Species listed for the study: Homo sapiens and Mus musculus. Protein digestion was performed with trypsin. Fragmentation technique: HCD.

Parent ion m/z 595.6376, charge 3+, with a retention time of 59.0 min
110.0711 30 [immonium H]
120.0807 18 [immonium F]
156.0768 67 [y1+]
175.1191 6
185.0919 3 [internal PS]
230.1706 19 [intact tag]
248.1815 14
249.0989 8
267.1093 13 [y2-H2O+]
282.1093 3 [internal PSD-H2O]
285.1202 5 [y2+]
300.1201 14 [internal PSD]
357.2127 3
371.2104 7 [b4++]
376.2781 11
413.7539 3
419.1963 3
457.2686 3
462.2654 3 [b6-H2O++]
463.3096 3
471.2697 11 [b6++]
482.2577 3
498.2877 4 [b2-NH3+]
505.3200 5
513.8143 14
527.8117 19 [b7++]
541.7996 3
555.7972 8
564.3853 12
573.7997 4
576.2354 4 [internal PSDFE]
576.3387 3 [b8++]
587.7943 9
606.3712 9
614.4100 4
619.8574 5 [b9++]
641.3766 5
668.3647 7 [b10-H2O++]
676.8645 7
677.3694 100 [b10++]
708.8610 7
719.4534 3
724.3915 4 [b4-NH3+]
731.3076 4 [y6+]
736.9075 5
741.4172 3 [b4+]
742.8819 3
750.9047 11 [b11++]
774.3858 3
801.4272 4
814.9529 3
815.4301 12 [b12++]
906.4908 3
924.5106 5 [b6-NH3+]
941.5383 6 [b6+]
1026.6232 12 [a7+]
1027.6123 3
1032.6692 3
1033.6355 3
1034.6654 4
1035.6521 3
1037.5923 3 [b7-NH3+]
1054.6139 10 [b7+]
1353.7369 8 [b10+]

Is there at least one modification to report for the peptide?
Yes. On the peptide: a TMT 6/10/11-plex tag on the N-terminus.

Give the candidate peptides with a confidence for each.
  (tmt)-ERPEISLPSDFEH (98%)

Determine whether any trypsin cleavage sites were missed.
No.

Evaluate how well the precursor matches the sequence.
Against the calculated m/z of 595.6387, the error is -1.9 ppm.

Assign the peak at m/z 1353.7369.
You are looking at b10+ at m/z 1353.7369, which corresponds to the first 10 residues (ERPEISLPSD), charge 1+.